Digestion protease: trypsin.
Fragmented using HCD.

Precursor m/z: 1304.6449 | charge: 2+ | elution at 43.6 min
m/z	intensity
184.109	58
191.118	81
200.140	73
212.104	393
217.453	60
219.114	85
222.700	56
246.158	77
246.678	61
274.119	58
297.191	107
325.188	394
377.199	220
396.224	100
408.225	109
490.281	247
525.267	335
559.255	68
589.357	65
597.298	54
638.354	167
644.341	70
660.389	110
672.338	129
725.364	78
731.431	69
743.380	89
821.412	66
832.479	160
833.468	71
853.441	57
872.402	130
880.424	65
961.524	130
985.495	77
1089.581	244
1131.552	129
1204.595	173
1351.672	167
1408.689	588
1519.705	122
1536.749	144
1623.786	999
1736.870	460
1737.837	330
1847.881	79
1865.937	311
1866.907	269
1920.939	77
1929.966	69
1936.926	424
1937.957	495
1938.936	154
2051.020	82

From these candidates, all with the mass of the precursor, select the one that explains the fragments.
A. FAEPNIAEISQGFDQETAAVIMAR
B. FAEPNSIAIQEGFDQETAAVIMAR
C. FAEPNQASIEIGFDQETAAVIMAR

A fits best. b and y ions with a match: 24 for A, 15 for B and 15 for C.

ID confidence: high
Matched peaks: {"internal PN-CO": 184.11, "a2": 191.12, "internal PN": 212.10, "b2": 219.11, "y2": 246.16, "internal PNI": 325.19, "y3": 377.20, "internal PNIA": 396.22, "y4": 490.28, "internal PNIAE": 525.27, "b5": 559.26, "y5": 589.36, "internal PNIAEI": 638.35, "a6": 644.34, "y6": 660.39, "b6": 672.34, "b7-H2O": 725.36, "y7": 731.43, "b7": 743.38, "y8": 832.48, "b8": 872.40, "y9": 961.52, "b9": 985.50, "y10": 1089.58, "y11": 1204.60, "y12": 1351.67, "y13": 1408.69, "b14": 1519.71, "y14": 1536.75, "y15": 1623.79, "y16": 1736.87, "y17-H2O": 1847.88, "y17": 1865.94, "y18": 1936.93}